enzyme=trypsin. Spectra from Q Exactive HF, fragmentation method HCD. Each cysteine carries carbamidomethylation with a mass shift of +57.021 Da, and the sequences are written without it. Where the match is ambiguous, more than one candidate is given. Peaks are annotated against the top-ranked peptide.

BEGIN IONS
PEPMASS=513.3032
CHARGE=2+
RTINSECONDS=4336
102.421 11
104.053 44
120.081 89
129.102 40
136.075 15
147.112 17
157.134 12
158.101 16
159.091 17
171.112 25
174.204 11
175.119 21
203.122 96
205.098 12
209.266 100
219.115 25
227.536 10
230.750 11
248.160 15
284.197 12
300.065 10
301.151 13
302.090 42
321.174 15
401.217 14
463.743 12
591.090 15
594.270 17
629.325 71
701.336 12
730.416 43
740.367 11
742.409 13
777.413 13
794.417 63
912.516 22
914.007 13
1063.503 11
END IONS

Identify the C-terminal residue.
That is arginine (R).

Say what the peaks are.
b(2) 171.112, y(1) 175.119, b(3) 284.197, y(3) 401.217, y(5) 629.325, y(6) 742.409, y(8) 912.516

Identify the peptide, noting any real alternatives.
* IGLLVEPER (prob. 99%)

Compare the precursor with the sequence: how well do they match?
The m/z calculates to 513.3031, so the error is +0.1 ppm.

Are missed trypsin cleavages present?
No missed sites.